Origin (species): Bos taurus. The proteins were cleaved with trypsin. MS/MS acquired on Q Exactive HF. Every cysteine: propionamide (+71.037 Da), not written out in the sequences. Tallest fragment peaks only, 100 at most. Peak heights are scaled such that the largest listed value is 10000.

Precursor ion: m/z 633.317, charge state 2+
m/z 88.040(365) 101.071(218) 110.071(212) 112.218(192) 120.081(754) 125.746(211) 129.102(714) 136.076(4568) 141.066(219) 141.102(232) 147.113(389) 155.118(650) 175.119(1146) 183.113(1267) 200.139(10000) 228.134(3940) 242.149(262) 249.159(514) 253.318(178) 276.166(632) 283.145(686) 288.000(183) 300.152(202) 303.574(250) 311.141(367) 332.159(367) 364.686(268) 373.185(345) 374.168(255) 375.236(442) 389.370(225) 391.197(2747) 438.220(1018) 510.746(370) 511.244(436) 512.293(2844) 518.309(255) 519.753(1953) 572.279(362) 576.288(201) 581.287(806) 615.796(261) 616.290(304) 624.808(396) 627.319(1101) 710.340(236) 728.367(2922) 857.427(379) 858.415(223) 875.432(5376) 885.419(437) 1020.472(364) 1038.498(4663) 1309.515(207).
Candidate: NLYFTDHVTR
Conf.: 99%
Runners-up: none in contention
Modifications: none
Chemical formula: C57H84N16O17
Explained intensity: 83%
Bond coverage: 8 of 9
Organism: Bos taurus
Precursor neutral mass: 1264.619 Da
Stretches of unproven order: N1-L2
Assigned peaks: 175.12 (y1), 276.17 (y2), 375.24 (y3), 512.29 (y4), 627.32 (y5), 728.37 (y6), 364.69 (y6^2), 875.43 (y7), 438.22 (y7^2), 1038.50 (y8), 519.75 (y8^2), 228.13 (b2), 391.20 (b3), 857.43 (y7-H2O), 858.42 (y7-NH3), 510.75 (y8-H2O^2), 511.24 (y8-NH3^2), 373.19 (b3-H2O), 374.17 (b3-NH3), 200.14 (a2), 624.81 (precursor-NH3^2), 283.15 (internal YF-CO), 311.14 (internal YF), 88.04 (immonium D), 110.07 (immonium H), 120.08 (immonium F), 136.08 (immonium Y)